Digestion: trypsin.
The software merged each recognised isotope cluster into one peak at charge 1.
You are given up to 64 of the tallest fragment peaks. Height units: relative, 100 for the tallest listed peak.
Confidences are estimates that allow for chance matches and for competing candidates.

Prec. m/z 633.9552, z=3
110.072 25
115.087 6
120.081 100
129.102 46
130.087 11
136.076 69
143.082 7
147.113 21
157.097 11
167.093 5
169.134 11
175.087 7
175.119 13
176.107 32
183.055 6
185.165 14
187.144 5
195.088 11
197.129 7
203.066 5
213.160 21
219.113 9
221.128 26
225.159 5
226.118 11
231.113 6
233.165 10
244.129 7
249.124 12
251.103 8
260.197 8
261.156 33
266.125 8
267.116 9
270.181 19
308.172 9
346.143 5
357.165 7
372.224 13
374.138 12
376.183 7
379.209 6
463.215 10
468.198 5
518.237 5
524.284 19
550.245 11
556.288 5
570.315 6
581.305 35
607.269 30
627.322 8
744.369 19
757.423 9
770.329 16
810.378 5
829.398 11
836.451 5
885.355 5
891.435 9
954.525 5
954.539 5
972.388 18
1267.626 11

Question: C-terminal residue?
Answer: K = lysine.

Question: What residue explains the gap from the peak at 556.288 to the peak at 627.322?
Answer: It works out to 71.034, which fits alanine (A) (residue mass 71.037).

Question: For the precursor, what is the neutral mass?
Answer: Computed: 1898.844 Da. Method: (m/z − 1.00728) × 3.

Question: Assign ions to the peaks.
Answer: [(147.113, "y1 +K"), (261.156, "y2 +N"), (376.183, "y3 +D"), (463.215, "y4 +S"), (550.245, "y5 +S"), (607.269, "y6 +G"), (770.329, "y7 +Y"), (885.355, "y8 +D"), (972.388, "y9 +S"), (249.124, "b2 +FT"), (556.288, "b5 +IGH"), (627.322, "b6 +A"), (829.398, "b7 +W(ox)"), (129.102, "y1-H2O"), (130.087, "y1-NH3"), (244.129, "y2-NH3"), (267.116, "y5-NH3²⁺"), (231.113, "b2-H2O"), (221.128, "a2"), (167.093, "int GH-CO"), (195.088, "int GH"), (203.066, "int SD"), (266.125, "int GHA"), (308.172, "int IGH"), (379.209, "int IGHA"), (468.198, "int GHAW(ox)"), (110.072, "immonium H"), (120.081, "immonium F"), (136.076, "immonium Y")]

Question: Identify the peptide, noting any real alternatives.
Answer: FTIGHAW(ox)VSDYGSSDNK
Posterior probability: 0.90

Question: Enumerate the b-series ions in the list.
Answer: b2, b5, b6 and b7.

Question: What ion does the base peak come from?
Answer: The peak at m/z 120.081 is immonium F: the immonium ion of phenylalanine.

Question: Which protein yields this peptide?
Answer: Prolyl endopeptidase (LOC118272280, A0A9R0EM49, Spodoptera frugiperda), residues 647 to 663; number of other genes with the same peptide: 2.

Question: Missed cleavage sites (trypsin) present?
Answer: No.